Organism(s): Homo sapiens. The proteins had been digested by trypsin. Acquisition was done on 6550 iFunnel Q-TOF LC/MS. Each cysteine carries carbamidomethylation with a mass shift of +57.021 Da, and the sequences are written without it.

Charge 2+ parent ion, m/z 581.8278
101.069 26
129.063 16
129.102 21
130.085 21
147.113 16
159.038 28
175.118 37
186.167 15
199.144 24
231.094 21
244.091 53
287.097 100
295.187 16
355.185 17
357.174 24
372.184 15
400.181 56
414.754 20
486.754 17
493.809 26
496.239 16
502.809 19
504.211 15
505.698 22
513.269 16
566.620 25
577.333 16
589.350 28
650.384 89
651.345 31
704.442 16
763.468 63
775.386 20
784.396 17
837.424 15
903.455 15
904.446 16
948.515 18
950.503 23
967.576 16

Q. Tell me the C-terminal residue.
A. The residue is lysine (K).

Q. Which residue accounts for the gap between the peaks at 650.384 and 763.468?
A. A difference of 113.084 is observed; it matches leucine or isoleucine (L/I), residue mass 113.084.

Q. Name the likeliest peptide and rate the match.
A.
1) (+43.01)-DQLIYNLLK: probable, 90%

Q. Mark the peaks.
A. 287.097: b2, 650.384: y5, 763.468: y6, 400.181: b3, 159.038: b1, 130.085: y1-17, 129.102: y1-18, 502.809: y8^2+, 147.113: y1, 513.269: b4, 496.239: b4-17, 903.455: b7, 372.184: a3

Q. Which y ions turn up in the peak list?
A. y1, y5, y6 and y8.

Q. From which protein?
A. L-lactate dehydrogenase A chain (LDHA, P00338), residues 6 to 14.

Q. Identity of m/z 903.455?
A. The peak at m/z 903.455 is assigned to b7, which represents the first 7 residues (DQLIYNL), charge 1+.

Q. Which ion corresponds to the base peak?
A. m/z 287.097 = b2; the first 2 residues (DQ), charge 1+.